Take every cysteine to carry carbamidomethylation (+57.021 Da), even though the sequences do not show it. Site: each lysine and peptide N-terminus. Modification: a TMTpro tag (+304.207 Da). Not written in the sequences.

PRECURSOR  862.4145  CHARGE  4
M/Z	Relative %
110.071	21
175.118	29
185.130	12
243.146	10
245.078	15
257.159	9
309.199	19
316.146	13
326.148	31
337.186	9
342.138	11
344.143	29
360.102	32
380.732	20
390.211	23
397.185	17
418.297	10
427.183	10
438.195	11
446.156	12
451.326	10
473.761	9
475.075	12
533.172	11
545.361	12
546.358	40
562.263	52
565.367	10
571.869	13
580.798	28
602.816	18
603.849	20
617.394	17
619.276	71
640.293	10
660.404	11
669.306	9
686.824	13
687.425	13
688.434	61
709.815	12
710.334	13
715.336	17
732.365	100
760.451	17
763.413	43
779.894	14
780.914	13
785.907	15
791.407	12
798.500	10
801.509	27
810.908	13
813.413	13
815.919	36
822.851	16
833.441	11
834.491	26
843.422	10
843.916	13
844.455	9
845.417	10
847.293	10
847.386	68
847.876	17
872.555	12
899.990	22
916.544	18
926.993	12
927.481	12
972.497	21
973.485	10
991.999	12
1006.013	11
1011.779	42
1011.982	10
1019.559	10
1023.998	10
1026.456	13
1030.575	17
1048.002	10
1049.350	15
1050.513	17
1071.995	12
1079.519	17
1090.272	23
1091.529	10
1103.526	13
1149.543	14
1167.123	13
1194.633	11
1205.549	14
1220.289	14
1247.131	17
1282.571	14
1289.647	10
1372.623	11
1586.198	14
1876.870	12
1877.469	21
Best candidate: LQAALDDEEAGGRPAM(+15.99)EPGNGSLDLGGDSAGR, probability 99%
PTMs: oxidation on M16; Chemical formula: C134[13C]7H229N41[15N]2O55S; Calculated mass: 3445.6340 Da; Precursor mass error: -1.5 ppm; Intensity explained: 40%; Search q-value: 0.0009; Source protein: Heterogeneous nuclear ribonucleoprotein U (HNRNPU, Q00839); Protein positions: 38-69; Protein's organism: Homo sapiens; Precursor neutral mass: 3445.629 Da; Stretches of unproven order: D7-E9, A10-R13, P14-M16, P18-L23, G27-D28, S29-G31
Fragment ions:
ion	m/z
y1	175.12
int PGNG	326.15
int LDD	344.14
int DDE	360.10
y4	390.21
b1	418.30
b2	546.36
y6	562.26
b3	617.39
y7	619.28
y15^2	686.82
b4	688.43
y8-NH3	715.34
y8	732.37
b5	801.51
b13^2	815.92
y9	847.39
b6	916.54
b16^2	973.49
y23^2	1079.52
prec^3	1149.54
b9	1289.65
y15	1372.62

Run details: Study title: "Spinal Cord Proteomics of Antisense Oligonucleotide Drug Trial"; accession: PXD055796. Taxon: Homo sapiens. Sample conditions: run type: fraction series; material: spinal cord tissue; extract: high-pH reversed-phase peptide fraction; fraction: 43. Digested with trypsin. Fragmentation was carried out by HCD, with Orbitrap Astral as the instrument.